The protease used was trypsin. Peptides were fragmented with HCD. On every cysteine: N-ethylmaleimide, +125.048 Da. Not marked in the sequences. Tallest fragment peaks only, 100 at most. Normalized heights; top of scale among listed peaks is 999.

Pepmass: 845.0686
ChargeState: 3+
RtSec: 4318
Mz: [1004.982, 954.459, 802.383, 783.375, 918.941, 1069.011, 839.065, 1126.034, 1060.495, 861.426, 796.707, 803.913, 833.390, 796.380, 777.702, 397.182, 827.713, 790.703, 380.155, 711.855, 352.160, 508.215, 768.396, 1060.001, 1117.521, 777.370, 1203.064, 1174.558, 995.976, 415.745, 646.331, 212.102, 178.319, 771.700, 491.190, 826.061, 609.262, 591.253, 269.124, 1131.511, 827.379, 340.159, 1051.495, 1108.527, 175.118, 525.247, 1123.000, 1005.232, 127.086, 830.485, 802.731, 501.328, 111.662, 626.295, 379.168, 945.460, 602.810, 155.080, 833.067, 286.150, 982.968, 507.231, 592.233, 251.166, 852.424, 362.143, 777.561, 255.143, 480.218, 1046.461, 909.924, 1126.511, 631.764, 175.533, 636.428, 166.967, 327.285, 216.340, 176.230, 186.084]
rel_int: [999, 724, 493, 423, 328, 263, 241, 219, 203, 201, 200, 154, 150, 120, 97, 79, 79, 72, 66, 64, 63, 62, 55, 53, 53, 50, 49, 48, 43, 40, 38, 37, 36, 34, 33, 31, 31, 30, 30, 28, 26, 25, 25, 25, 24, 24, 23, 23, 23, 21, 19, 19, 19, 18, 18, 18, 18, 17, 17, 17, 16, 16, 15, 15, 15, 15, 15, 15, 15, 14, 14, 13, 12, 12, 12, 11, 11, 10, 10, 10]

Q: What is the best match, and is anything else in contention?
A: GAGPNQTADDALMSATSDVTEGLRR
Match probability: 99%
Other contenders: -

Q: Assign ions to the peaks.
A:
- 1004.982: y19++
- 954.459: y18++
- 802.383: y23+++
- 783.375: y22+++
- 918.941: y17++
- 1069.011: y20++
- 839.065: precursor-H2O+++
- 1126.034: y21++
- 1060.495: y20-NH3++
- 861.426: y16++
- 803.913: y15++
- 397.182: b5+
- 380.155: b5-NH3+
- 711.855: y13++
- 508.215: b6-NH3+
- 768.396: y14++
- 1060.001: y20-H2O++
- 1117.521: y21-NH3++
- 1203.064: y23++
- 1174.558: y22++
- 995.976: y19-H2O++
- 415.745: y7++
- 646.331: y12++
- 212.102: internal-PN
- 826.061: y24+++
- 609.262: b7-NH3+
- 269.124: internal-GPN
- 340.159: internal-PNQ
- 175.118: y1+
- 525.247: b6+
- 127.086: internal-GP-CO
- 830.485: y7+
- 501.328: y4+
- 626.295: b7+
- 379.168: b5-H2O+
- 945.460: y18-H2O++
- 602.810: y11++
- 155.080: internal-GP
- 507.231: b6-H2O+
- 251.166: y4++
- 852.424: y16-H2O++
- 909.924: y17-H2O++
- 186.084: b3+